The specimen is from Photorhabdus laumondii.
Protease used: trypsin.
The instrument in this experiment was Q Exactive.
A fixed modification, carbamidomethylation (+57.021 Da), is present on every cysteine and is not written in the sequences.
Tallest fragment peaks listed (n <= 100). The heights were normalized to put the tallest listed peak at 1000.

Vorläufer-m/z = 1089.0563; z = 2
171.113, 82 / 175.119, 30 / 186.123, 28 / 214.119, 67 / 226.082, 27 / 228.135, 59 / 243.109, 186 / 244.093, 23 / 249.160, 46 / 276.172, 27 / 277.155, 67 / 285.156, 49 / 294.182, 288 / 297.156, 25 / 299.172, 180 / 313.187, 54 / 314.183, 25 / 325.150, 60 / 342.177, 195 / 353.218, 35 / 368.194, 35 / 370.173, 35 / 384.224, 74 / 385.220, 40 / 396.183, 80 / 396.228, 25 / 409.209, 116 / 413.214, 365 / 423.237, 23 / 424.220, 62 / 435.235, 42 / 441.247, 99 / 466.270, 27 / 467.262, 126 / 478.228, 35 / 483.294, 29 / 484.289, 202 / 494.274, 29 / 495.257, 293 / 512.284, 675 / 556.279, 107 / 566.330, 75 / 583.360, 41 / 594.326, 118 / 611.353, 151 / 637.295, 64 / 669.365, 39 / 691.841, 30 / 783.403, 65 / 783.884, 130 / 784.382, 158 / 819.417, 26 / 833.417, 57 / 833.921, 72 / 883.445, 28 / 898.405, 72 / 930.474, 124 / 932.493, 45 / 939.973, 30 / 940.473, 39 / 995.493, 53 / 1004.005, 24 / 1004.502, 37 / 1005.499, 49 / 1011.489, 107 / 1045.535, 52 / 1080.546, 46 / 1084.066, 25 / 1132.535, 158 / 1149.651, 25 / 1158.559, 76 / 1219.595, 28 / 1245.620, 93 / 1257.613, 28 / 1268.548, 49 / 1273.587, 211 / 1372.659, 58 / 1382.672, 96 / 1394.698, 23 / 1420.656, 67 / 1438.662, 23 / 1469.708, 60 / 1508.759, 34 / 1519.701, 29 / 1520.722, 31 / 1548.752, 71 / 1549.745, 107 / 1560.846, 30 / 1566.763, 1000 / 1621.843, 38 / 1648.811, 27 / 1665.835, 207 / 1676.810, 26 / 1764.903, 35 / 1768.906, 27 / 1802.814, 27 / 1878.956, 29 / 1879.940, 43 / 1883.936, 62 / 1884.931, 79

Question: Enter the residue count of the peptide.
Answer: The peptide has 19 residues.

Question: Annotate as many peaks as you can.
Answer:
m/z 1566.763: y(13)
m/z 512.284: b(5)
m/z 413.214: b(4)
m/z 495.257: b(5)-NH3
m/z 294.182: y(2)
m/z 1665.835: y(14)
m/z 484.289: a(5)
m/z 342.177: int VQN
m/z 243.109: int QN
m/z 299.172: b(3)
m/z 784.382: y(13) 2+ isotope
m/z 1132.535: y(9)
m/z 611.353: b(6)
m/z 783.884: y(13) 2+
m/z 930.474: y(7)
m/z 594.326: b(6)-NH3
m/z 409.209: y(3)
m/z 1549.745: y(13)-NH3
m/z 556.279: y(4)
m/z 441.247: int VQNV
m/z 1382.672: y(11)
m/z 1245.620: y(10)
m/z 171.113: b(2)
m/z 1884.931: b(17) isotope
m/z 833.921: y(14) 2+ isotope
m/z 1548.752: y(13)-H2O
m/z 214.119: int NV
m/z 277.155: y(2)-NH3
m/z 783.403: y(6)
m/z 637.295: int PSHLSD
m/z 1883.936: b(17)
m/z 1469.708: y(12)
m/z 228.135: int VQ
m/z 833.417: y(14) 2+
m/z 313.187: int NVV
m/z 995.493: y(17)-NH3 2+
m/z 1080.546: precursor-NH3 2+
m/z 932.493: b(9)
m/z 1879.940: y(16) isotope
m/z 435.235: int PSHL
m/z 583.360: a(6)
m/z 385.220: a(4)
m/z 940.473: y(16) 2+ isotope
m/z 669.365: y(5)
m/z 1621.843: b(15)
m/z 1004.502: y(17) 2+ isotope
m/z 1764.903: y(15)
m/z 1508.759: b(14)
m/z 691.841: y(11) 2+
m/z 939.973: y(16) 2+
m/z 1878.956: y(16)
m/z 494.274: b(5)-H2O
m/z 186.123: int NV-CO
m/z 1768.906: b(16)
m/z 276.172: y(2)-H2O
m/z 1648.811: y(14)-NH3
m/z 1004.005: y(17) 2+
m/z 1394.698: b(13)

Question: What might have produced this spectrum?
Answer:
  AVQNVVPSHLSDFNLFDFK, 99%